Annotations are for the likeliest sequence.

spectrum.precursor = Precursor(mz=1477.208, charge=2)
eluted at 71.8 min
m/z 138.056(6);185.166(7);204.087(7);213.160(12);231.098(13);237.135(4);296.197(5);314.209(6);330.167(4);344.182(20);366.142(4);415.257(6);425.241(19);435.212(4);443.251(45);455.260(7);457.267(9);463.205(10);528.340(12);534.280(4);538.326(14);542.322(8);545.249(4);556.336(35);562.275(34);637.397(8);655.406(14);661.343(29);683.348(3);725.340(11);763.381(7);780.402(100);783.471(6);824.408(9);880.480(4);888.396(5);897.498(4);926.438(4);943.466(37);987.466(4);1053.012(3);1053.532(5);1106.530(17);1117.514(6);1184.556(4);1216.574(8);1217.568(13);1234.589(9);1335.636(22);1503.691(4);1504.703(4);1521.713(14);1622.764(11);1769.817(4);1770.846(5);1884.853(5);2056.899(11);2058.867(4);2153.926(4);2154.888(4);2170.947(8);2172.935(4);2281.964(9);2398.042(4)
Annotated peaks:
  185.166 a2
  213.160 b2
  231.098 int(TE)
  237.135 int(HV)
  296.197 b3-H2O
  314.209 b3
  330.167 int(VTE)
  344.182 int(TEI)
  415.257 a4
  425.241 b4-H2O
  443.251 b4
  455.260 y4
  463.205 int(PNNH)
  528.340 a5
  538.326 b5-H2O
  556.336 b5
  562.275 int(PNNHV)
  637.397 b6-H2O
  655.406 b6
  661.343 int(PNNHVV)
  683.348 y6
  763.381 y7-NH3
  780.402 y7
  783.471 b7
  880.480 b8-NH3
  897.498 b8
  926.438 y8-NH3
  943.466 y8
  1106.530 y9
  1216.574 y10-H2O
  1217.568 y10-NH3
  1234.589 y10
  1335.636 y11
  1503.691 y12-H2O
  1504.703 y12-NH3
  1521.713 y12
  1622.764 y13
  1769.817 y14
  1884.853 y15
  2056.899 y17
  2153.926 y18-NH3
  2170.947 y18
  2281.964 y19-NH3
Top hit: LVTEIVQNGDDFTWTQYYPNNHVVT, 0.99
Matched intensity: 84%; Backbone bonds with an ion: 18 of 24; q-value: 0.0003; Source protein: Gastrotropin (fabp6, Q6IMW5); Protein's organism: Danio rerio; Precursor neutral mass: 2952.401 Da; Peptide ends: one end was not made by the enzyme

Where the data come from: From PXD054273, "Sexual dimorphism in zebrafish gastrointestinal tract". Organism: Danio rerio. Sample conditions: material: gastrointestinal tract. Digestion enzyme: trypsin. Spectra were acquired by HCD fragmentation; the instrument was Q Exactive HF.